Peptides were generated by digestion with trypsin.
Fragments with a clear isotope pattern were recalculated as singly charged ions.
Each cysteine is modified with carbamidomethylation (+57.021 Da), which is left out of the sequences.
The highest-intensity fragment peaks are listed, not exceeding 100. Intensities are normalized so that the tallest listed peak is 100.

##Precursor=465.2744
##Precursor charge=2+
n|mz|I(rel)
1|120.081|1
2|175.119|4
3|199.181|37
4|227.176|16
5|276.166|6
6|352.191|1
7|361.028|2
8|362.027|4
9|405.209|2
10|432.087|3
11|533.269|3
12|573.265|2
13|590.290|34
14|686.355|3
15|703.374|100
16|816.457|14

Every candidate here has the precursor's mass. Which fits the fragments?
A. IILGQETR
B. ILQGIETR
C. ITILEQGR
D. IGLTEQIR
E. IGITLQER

IILGQETR, listed as A. b and y ions matched: 9 for A, 7 for B, 2 for C, 2 for D and 2 for E.

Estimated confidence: 99%
Identified fragments: 703.374: y6; 199.181: a2; 590.290: y5; 227.176: b2; 816.457: y7; 276.166: y2; 175.119: y1; 533.269: y4; 405.209: y3; 573.265: y5-NH3; 352.191: y6++